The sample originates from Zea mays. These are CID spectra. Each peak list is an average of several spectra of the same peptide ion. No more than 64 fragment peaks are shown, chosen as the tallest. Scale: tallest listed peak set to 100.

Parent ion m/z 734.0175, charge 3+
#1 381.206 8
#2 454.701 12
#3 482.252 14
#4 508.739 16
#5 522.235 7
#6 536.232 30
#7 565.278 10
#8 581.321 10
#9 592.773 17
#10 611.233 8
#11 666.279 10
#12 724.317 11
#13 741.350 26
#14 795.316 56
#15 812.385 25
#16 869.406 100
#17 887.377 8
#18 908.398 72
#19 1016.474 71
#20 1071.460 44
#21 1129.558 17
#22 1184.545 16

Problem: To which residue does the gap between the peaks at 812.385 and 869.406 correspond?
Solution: Observed difference: 57.021. Matching residue: glycine (G). Residue mass: 57.021.

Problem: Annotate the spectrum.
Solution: y3 381.206; y4 482.252; y5 581.321; y6 741.350; y7 812.385; y8 869.406; y9 1016.474; y9++ 508.739; y10 1129.558; y10++ 565.278; b7 666.279; b8 795.316; b9 908.398; b9++ 454.701; b10 1071.460; b10++ 536.232; b11 1184.545; b11++ 592.773; y6-NH3 724.317

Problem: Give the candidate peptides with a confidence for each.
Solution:
- SPHGSEAEIYLFGAC[Carbamidomethyl]VTSFK	99%

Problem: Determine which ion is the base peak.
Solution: The annotation at m/z 869.406 is y8, which stands for the last 8 residues (GACVTSFK), charge 1+.

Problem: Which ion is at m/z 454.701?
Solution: The peak at m/z 454.701 is the ion b9++, which here means the first 9 residues (SPHGSEAEI), charge 2+.

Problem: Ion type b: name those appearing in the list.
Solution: b7, b8, b9, b10 and b11.

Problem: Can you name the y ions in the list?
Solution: y3, y4, y5, y6, y7, y8, y9 and y10.